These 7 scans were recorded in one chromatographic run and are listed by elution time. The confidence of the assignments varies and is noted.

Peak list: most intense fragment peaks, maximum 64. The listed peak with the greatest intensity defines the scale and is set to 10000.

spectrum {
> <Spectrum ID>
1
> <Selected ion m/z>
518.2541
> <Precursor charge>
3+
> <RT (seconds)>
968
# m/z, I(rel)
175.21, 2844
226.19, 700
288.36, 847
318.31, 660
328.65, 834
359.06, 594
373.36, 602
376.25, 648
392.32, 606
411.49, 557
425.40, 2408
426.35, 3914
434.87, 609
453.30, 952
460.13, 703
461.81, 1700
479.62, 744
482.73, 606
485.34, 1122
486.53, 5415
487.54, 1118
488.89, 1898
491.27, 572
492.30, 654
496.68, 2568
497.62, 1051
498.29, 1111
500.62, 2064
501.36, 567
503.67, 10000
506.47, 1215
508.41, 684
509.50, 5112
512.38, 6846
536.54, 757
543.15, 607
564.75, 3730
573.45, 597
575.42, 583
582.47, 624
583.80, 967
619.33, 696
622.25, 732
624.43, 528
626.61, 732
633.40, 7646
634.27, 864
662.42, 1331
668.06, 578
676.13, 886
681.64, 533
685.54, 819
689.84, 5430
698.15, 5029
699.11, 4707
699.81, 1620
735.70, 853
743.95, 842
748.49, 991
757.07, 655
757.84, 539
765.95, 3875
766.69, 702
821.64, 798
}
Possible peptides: unassigned

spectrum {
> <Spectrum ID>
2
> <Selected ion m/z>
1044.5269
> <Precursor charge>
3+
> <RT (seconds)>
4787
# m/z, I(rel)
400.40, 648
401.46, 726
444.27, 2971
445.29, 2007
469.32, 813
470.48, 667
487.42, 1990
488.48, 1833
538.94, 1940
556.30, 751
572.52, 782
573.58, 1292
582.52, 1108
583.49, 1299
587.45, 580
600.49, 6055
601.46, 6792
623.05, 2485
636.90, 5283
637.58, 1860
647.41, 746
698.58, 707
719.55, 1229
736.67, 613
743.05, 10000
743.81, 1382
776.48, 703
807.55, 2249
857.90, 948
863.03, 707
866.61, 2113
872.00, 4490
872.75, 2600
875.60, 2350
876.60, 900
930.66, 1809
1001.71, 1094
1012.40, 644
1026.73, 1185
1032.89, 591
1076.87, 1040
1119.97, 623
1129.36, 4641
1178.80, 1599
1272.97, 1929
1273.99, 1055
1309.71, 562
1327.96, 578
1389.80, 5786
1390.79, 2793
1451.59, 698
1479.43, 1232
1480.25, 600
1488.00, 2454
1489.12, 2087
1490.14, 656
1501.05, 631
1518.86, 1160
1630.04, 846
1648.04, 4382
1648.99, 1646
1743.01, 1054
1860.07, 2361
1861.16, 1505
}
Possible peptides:
1) [TMT6plex]-PTQYK[TMT6plex]PVPDEEPNSTDVEETLER - high, 99%
Marked peaks: 743.05 is b9 2+; 1389.80 is y12; 636.90 is b7 2+; 1129.36 is b16 2+; 872.00 is b11 2+; 1648.04 is y14; 1390.79 is y12 isotope; 1860.07 is y16; 875.60 is y7; 807.55 is b10 2+; 538.94 is b5 2+; 1272.97 is b7; 930.66 is y16 2+; 1648.99 is y14 isotope; 1178.80 is y10 or b17 2+; 1861.16 is y16 isotope; 1479.43 is b22 2+; 719.55 is b4; 1518.86 is y13; 1273.99 is b7 isotope; 1743.01 is b11; 1076.87 is b5; 876.60 is y7 isotope; 647.41 is y5; 863.03 is b11-H2O 2+; 776.48 is y6; 1012.40 is b14-H2O 2+; 587.45 is b6 2+

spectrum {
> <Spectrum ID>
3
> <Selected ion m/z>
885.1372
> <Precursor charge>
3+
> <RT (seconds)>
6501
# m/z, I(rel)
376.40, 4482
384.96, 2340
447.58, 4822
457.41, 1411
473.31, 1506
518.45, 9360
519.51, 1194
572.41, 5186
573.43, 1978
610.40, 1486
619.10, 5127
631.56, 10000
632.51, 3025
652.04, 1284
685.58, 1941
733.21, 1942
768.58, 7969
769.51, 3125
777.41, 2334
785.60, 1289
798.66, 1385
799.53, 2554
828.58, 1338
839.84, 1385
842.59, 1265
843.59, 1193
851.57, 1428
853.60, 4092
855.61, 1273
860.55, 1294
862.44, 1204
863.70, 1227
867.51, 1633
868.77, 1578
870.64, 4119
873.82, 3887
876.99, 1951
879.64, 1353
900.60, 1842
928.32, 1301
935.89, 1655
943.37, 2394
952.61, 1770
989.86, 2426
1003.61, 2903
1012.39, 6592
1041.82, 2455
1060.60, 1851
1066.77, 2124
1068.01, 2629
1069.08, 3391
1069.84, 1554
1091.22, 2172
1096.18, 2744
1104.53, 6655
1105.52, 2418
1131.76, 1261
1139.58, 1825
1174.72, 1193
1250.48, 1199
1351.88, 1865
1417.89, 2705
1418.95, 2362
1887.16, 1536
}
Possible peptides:
1) [TMT6plex]-GGIDINTC[Carbamidomethyl]NQN[Deamidated]GLNALHLAAK[TMT6plex] - fairly high, 95%
Marked peaks: 631.56 is y4; 518.45 is y3; 768.58 is y5; 1104.53 is b19 2+; 1012.39 is b17 2+; 572.41 is b4; 619.10 is y10 2+; 447.58 is y2; 376.40 is y1; 769.51 is y5 isotope; 632.51 is y4 isotope; 1417.89 is b11; 799.53 is b6; 1041.82 is y17 2+; 1418.95 is b11 isotope; 384.96 is y5 2+; 1066.77 is y8; 573.43 is b4 isotope; 733.21 is y18 3+; 685.58 is b5; 1351.88 is y11; 1060.60 is b8; 900.60 is b7; 1139.58 is b20 2+; 952.61 is y7; 851.57 is b14 2+; 457.41 is b3; 879.64 is precursor-H2O 3+; 928.32 is y15 2+; 785.60 is b13-H2O 2+; 652.04 is b10 2+; 842.59 is b14-H2O 2+; 863.70 is y6-H2O; 519.51 is y3 isotope; 1174.72 is b9

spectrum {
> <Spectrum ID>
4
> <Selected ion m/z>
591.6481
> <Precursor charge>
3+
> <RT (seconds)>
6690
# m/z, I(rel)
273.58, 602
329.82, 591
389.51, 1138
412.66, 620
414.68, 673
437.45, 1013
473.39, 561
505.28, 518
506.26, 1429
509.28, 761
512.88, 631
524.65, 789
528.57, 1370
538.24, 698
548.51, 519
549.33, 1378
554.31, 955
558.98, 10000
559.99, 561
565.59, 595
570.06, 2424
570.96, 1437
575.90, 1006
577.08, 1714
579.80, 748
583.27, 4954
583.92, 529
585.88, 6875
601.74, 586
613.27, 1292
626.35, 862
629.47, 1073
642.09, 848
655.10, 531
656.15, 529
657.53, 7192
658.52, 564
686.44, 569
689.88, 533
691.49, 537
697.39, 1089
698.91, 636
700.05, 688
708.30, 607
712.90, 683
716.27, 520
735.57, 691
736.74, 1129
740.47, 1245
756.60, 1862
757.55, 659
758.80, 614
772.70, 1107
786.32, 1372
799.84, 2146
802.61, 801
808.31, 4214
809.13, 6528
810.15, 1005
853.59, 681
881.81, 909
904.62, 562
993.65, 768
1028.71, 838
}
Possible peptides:
1) [TMT6plex]-ALNEVFIGESLSSR with a sodium ion in place of a proton (+21.982 Da) (unlocalised) - fairly high, 90%
Marked peaks: 558.98 is y10 2+; 657.53 is b4; 585.88 is precursor-H2O 3+; 799.84 is b13 2+; 756.60 is b5 or b12 2+; 549.33 is y5; 528.57 is b3 or b8-H2O 2+; 613.27 is b9 2+; 740.47 is y7-NH3; 629.47 is a4; 658.52 is b4 isotope

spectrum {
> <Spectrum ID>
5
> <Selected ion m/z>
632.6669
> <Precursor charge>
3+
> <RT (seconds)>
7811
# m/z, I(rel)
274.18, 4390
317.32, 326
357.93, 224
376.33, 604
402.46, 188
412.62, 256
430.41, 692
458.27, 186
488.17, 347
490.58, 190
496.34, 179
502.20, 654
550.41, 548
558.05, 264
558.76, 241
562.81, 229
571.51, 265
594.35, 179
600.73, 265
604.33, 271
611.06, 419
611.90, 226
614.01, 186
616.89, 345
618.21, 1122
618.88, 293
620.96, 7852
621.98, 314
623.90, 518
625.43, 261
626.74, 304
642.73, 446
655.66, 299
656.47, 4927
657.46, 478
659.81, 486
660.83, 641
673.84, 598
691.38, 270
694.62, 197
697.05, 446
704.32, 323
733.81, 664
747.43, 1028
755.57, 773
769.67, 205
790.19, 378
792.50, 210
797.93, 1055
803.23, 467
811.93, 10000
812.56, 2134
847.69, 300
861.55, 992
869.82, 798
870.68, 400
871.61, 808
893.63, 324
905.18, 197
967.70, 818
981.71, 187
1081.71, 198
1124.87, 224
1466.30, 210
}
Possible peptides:
1) [TMT6plex]-SLPEVPETIEFEVR plus a sodium ion in place of a proton (+21.982 Da), site not determined - fairly high, 90%
Marked peaks: 811.93 is b12 2+; 620.96 is y10 2+; 656.47 is b4; 274.18 is y2; 747.43 is b11 2+; 861.55 is b13 2+; 755.57 is b5; 430.41 is b2; 550.41 is y4; 657.46 is b4 isotope; 317.32 is b1; 893.63 is y7; 571.51 is y9 2+; 792.50 is y6

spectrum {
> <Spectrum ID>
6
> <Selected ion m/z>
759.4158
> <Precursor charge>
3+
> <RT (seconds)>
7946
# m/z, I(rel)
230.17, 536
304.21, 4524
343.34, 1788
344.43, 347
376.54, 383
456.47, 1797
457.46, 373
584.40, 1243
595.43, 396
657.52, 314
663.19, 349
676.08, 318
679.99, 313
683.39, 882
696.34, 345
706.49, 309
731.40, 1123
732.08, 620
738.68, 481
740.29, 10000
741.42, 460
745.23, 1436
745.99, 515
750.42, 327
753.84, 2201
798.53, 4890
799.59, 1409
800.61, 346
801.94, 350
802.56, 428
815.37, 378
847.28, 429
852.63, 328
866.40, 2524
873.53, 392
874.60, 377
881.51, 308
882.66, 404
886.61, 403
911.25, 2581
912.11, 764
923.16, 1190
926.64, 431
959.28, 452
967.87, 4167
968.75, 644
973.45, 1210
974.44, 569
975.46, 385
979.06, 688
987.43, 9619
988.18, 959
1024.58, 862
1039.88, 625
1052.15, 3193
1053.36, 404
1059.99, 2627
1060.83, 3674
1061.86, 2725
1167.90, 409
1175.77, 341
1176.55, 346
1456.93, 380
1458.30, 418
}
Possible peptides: unassigned

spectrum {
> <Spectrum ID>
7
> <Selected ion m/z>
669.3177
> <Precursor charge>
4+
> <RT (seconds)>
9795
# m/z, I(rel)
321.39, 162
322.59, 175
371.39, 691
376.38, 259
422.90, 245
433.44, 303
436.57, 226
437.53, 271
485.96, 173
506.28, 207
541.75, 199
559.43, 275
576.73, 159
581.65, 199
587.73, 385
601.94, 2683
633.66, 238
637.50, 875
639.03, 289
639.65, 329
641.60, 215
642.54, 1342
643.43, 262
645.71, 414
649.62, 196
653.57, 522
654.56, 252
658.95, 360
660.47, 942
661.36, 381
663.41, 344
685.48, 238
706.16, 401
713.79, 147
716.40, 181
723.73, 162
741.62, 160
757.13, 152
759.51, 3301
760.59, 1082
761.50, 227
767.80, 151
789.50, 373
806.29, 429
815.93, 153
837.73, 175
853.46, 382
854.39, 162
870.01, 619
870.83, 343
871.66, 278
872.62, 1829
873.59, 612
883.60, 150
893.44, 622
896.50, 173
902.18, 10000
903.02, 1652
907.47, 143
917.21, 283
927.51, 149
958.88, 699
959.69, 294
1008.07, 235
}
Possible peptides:
1) [TMT6plex]-ETVTVLPGASFFSSDESFAM[Oxidation]IR with a calcium ion in place of two protons (+37.947 Da) (unlocalised) - very low, 30%
2) [TMT6plex]-ETVTVLP[Oxidation]GASFFSSDESFAMIR + a calcium ion in place of two protons (+37.947 Da) (site open) - very low, 10%
Positional isomers that this scan does not fully resolve.
Marked peaks (best match): 902.18 is y16 2+; 759.51 is b5; 872.62 is b6; 642.54 is b4-H2O; 760.59 is b5 isotope; 660.47 is b4; 873.59 is b6 isotope; 653.57 is y5; 853.46 is y15 2+; 661.36 is b4 isotope; 789.50 is y13 2+; 559.43 is b3; 643.43 is b4-H2O isotope; 654.56 is y5 isotope; 1008.07 is y18 2+; 506.28 is y4

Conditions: Species of origin: Mus musculus. Conditions of this sample: strain: Diversity Outbred; material: heart; mixed in run: 10 mice of ages 6, 12 and 18 months, both sexes. Protease for the digest: trypsin. Instrument used: Orbitrap Fusion. Fragmentation used: CID. Fragment masses are of low resolution, good to about 0.5 m/z.